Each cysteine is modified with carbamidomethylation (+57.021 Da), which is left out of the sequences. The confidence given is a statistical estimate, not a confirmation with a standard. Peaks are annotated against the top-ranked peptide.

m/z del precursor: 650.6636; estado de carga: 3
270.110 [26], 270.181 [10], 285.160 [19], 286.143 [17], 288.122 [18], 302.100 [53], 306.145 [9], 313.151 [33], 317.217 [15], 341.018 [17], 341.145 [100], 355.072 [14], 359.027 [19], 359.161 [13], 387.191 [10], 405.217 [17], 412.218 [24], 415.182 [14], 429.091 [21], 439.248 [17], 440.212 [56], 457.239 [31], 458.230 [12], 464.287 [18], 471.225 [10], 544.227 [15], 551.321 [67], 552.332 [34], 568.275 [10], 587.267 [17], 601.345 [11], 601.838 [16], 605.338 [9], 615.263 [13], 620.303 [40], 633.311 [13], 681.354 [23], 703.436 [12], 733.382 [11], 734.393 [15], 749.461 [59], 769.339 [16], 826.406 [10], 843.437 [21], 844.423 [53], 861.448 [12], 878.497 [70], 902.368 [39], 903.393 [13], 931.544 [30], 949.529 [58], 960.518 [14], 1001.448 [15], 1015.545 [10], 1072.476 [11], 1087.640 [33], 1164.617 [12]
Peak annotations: 270.110: internal-TAD-H2O, 288.122: internal-TAD, 302.100: b3, 306.145: internal-SFA, 317.217: y3, 387.191: a4, 415.182: b4, 464.287: y4, 544.227: b5, 551.321: y5, 587.267: a6, 615.263: b6, 749.461: y7, 769.339: b8-H2O, 878.497: y8, 902.368: b9, 949.529: y9, 1001.448: b10, 1072.476: b11
Suggested sequence: GEDLEATADVAEVVSFAVK
Posterior probability: 99%
Also possible: none
Calculated mass: 1948.9630 Da
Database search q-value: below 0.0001
Protein match: histidine kinase (asgA, Q1D8Y4)
Location: 231-249
Taxon: Myxococcus xanthus

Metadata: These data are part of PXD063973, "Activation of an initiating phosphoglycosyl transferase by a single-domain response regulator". This sample is of Myxococcus xanthus DK 1622 origin. The sample: strain: DK1622 background; material: cells. Digested with trypsin. Tandem mass spectra were obtained on Orbitrap Exploris 480 by means of HCD fragmentation.